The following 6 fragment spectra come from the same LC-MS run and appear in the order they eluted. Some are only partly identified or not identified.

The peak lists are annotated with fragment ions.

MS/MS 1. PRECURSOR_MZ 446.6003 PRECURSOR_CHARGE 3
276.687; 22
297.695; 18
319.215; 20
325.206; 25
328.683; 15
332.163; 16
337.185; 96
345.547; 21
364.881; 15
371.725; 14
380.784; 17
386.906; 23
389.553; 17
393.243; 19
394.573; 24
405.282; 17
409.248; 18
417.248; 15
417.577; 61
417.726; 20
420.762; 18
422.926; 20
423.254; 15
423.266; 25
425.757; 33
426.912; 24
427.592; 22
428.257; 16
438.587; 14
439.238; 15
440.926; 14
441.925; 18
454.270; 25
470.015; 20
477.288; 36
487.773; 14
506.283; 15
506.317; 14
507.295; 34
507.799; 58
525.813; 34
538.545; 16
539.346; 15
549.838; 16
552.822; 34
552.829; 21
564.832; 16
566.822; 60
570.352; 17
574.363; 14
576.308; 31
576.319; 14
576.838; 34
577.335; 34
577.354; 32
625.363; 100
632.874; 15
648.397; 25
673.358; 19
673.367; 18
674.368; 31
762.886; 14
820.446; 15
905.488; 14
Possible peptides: unidentified

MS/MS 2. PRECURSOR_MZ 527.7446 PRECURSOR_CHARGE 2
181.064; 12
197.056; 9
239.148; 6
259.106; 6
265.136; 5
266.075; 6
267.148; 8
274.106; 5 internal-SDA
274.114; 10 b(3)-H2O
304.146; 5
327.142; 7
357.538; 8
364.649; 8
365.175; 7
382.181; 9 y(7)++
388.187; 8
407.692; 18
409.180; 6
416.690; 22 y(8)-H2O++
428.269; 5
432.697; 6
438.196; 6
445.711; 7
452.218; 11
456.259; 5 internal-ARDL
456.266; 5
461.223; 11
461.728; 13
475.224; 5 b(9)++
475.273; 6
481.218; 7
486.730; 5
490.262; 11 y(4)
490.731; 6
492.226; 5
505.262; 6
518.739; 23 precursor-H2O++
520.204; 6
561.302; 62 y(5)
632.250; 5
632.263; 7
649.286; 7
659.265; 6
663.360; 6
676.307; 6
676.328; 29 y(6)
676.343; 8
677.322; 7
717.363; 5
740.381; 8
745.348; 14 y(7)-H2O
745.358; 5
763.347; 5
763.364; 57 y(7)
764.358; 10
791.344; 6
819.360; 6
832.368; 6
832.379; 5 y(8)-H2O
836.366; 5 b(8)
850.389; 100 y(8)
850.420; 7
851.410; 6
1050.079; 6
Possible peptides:
1) GFSSDARDLS	confident
PTMs: none
Formula: C43H67N13O18
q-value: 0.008
Organism: Mus musculus

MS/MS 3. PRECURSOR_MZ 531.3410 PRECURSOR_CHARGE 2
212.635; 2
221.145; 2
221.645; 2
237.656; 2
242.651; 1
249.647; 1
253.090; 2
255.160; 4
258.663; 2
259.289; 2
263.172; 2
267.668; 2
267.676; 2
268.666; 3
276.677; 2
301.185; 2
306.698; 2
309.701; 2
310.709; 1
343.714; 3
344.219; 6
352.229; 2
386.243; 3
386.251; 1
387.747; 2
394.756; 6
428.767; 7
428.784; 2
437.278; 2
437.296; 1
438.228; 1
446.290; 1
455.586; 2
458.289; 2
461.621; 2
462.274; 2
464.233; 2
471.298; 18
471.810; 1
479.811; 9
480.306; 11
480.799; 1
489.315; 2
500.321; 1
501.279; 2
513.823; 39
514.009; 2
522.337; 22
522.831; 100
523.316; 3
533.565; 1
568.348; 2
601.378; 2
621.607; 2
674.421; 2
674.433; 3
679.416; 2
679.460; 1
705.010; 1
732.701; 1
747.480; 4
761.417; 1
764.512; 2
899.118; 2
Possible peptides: none found

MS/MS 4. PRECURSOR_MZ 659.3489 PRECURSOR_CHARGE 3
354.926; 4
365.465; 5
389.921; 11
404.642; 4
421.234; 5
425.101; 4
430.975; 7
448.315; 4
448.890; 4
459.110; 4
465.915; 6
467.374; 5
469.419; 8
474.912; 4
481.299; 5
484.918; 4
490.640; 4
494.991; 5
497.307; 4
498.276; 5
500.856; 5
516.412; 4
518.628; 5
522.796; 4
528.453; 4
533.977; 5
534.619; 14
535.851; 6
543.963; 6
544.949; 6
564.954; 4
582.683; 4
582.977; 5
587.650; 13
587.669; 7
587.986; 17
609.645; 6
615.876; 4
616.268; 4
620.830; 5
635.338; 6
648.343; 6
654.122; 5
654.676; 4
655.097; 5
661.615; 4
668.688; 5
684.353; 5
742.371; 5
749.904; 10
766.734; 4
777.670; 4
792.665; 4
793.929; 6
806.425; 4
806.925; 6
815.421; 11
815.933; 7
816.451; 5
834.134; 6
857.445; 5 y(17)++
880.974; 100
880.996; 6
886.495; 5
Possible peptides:
1) VYRAVMAAGARHGLVNAGY	doubtful
2) NKICFIPGMVGPILEMTL	doubtful

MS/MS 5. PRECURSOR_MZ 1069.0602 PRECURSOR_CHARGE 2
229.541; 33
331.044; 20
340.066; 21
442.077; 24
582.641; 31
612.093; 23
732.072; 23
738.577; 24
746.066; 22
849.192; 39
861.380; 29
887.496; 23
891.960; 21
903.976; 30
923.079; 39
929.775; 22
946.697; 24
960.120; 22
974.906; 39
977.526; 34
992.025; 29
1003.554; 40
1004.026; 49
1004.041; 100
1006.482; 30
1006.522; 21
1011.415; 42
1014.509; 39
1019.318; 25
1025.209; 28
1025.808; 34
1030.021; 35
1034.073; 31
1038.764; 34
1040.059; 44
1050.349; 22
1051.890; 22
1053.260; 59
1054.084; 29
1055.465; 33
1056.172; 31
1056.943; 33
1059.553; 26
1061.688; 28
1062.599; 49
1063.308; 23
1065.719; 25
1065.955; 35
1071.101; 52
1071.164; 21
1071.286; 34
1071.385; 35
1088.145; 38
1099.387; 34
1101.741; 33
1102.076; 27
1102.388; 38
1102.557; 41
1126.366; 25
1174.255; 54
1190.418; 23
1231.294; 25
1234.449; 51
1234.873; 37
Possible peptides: not identified

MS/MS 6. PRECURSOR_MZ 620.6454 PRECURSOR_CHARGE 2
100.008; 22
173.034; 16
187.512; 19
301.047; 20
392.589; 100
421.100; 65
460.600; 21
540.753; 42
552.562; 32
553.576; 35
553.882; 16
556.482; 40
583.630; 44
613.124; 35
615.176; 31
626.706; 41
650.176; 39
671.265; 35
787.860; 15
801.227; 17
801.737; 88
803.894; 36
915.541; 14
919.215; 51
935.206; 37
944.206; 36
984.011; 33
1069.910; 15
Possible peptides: no reliable match

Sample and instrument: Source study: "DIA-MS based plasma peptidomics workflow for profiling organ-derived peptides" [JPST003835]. Organism of origin: Mus musculus. Recorded for this sample: material: muscle; extract: endogenous peptide extract. Protease digestion: not performed. Run on timsTOF HT.